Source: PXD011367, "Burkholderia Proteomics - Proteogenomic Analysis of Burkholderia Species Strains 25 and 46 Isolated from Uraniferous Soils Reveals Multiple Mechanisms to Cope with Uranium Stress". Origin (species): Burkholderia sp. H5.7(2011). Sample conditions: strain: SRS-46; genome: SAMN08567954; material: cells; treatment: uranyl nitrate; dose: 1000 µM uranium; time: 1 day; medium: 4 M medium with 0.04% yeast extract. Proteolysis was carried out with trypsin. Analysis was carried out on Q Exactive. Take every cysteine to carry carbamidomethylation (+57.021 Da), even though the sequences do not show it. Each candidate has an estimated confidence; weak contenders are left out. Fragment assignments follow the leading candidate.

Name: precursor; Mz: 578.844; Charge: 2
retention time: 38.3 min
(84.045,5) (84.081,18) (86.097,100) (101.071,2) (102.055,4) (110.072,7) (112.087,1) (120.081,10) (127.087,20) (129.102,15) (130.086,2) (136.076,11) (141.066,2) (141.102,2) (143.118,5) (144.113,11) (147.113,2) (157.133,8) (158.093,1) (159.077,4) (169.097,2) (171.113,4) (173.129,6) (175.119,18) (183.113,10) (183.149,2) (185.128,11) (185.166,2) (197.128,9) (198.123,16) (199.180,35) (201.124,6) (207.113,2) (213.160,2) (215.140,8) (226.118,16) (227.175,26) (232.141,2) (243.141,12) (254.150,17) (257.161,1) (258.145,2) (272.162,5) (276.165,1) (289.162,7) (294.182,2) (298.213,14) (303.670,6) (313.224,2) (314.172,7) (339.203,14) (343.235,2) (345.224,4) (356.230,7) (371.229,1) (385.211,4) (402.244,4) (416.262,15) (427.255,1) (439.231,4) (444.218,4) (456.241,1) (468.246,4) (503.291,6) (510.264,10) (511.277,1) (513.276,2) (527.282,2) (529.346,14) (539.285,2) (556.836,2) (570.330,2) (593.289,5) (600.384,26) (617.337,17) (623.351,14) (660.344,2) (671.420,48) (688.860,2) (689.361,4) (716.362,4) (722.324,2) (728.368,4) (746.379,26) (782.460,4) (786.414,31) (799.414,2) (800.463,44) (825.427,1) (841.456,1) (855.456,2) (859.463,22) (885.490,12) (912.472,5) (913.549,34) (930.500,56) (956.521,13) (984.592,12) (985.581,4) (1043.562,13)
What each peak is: 86.097 Imm-L/I, 930.500 y9, 199.180 a2, 746.379 y7, 227.175 b2, 859.463 y8, 175.119 y1, 254.150 int(TIG-H2O), 617.337 y6, 298.213 b3, 289.162 y3, 314.172 int(ALE), 503.291 y5, 272.162 int(TIG), 84.045 Imm-E-H2O, 402.244 y4, 102.055 Imm-E, 728.368 y7-H2O, 232.141 y2, 570.330 p-NH3 2+, 427.255 int(LALE), 112.087 Imm-R-NH3, 841.456 y8-H2O, 158.093 y1-NH3
Top candidate: LLALENTIGGR
Confidence in the match: 0.90
Mods: none
Elemental formula: C50H89N15O16
Bond coverage: 9 of 10
Neutral mass: 1155.673 Da